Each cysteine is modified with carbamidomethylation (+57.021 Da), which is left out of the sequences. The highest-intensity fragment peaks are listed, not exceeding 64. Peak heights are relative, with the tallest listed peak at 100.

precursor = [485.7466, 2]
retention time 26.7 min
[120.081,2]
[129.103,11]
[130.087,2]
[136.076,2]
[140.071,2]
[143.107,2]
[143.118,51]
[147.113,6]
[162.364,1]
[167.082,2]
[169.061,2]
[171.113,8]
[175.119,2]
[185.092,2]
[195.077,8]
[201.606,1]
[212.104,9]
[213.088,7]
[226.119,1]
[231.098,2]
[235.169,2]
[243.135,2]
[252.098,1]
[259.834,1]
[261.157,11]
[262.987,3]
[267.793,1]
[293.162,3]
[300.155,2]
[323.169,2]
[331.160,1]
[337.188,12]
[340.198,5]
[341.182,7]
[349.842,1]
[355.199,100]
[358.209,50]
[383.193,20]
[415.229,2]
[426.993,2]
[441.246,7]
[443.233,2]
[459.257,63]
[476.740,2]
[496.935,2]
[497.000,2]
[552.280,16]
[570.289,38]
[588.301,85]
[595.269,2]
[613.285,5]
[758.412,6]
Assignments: 129.103 -> y1-H2O, 130.087 -> y1-NH3, 143.118 -> int GI-CO, 147.113 -> y1, 171.113 -> int GI, 185.092 -> a2, 195.077 -> b2-H2O, 212.104 -> int PN, 213.088 -> b2, 231.098 -> int ET, 243.135 -> int IE, 252.098 -> b3-H2O, 261.157 -> y2, 300.155 -> int GIE, 340.198 -> y3-H2O, 341.182 -> y3-NH3, 355.199 -> a4, 358.209 -> y3, 383.193 -> b4, 441.246 -> y4-H2O, 459.257 -> y4, 476.740 -> prec-H2O++, 570.289 -> y5-H2O, 588.301 -> y5, 595.269 -> b6-H2O, 613.285 -> b6, 758.412 -> y7
Top hit: [-17.0265]-QTGIETPNK
Assignment confidence: 99%
Other possibilities: none close
Formula: C41H67N11O16 | Error: +2.0 ppm | Matched intensity: 88% | Cleavages seen: 6 of 8 | Species: Homo sapiens | Precursor neutral mass: 969.479 Da

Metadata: Derived from Homo sapiens. Digested with trypsin. Which fragmentation method? HCD.